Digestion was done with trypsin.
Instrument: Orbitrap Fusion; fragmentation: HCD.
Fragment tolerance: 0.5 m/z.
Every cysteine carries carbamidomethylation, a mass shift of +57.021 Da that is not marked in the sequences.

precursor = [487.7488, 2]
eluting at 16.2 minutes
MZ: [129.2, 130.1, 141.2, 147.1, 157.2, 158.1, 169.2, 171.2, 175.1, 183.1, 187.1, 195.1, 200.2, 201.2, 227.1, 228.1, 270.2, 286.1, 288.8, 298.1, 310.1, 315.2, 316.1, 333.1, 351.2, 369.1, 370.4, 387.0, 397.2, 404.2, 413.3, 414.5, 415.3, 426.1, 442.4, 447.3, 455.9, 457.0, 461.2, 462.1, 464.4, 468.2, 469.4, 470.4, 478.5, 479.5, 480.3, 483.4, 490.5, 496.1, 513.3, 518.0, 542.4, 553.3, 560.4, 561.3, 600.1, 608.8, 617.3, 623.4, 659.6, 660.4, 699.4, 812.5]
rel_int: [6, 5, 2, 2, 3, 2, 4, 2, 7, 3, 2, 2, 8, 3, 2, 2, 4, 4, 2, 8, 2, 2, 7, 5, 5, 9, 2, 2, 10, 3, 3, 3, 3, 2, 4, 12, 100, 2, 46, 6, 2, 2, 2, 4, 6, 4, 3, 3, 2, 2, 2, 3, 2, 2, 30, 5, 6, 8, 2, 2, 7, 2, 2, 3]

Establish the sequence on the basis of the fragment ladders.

From precursor m/z 487.7488 and charge 2+, the neutral mass comes to 973.483 Da.

Stepping through the y ions from the C-terminus, beginning from water plus a proton (19.018):
y1 175.1: +156.1 = R
y3 333.1: +158.0 = a mass that would fit A + S, or G + T
y4 404.2: +71.1 = A
y5 461.2: +57.0 = G
y6 560.4: +99.2 = V
Delta mass, final y ion to intact peptide (MH+): 414.1 = a stretch of undetermined residues

Beginning at a proton (1.007), read the b ions from the N-terminus:
b ion 187.1: +186.1 = a mass that would fit W, or A + D, or E + G, or S + V
b ion 415.3: +228.2 = a mass that would fit D + L/I, or E + V, or M + P, or N + N
b ion 699.4: +284.1 = a mass that would fit F + H, or H + M(+15.99), or K/Q + R
Subtract the last b ion from the whole peptide (MH+, less water): 257.1 = a mass that would fit A + W, or C(+57.02) + P, or E + K/Q, or R + T

Between the cleavages of b 699.4 and y 333.1, by the precursor mass: 57.0 = G
Between the cleavages of b 699.4 and y 175.1, by the precursor mass: 101.0 = T

Partial sequence: <186.1><228.2>VGAGTR.

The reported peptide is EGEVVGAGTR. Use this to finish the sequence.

EG weighs 186.064, for the gap of 186.1.
EV weighs 228.111, for the gap of 228.2.
Peptide mass: 973.483 Da (calculated).

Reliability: 0.99
Peak assignments: 175.1 [y1 +R], 333.1 [y3 +GT], 404.2 [y4 +A], 461.2 [y5 +G], 560.4 [y6 +V], 187.1 [b2 +EG], 415.3 [b4 +EV], 699.4 [b8], 157.2 [y1-H2O], 315.2 [y3-H2O], 169.2 [b2-H2O], 298.1 [b3-H2O], 397.2 [b4-H2O], 553.3 [b6-H2O], 462.1 [y5 13C], 561.3 [y6 13C]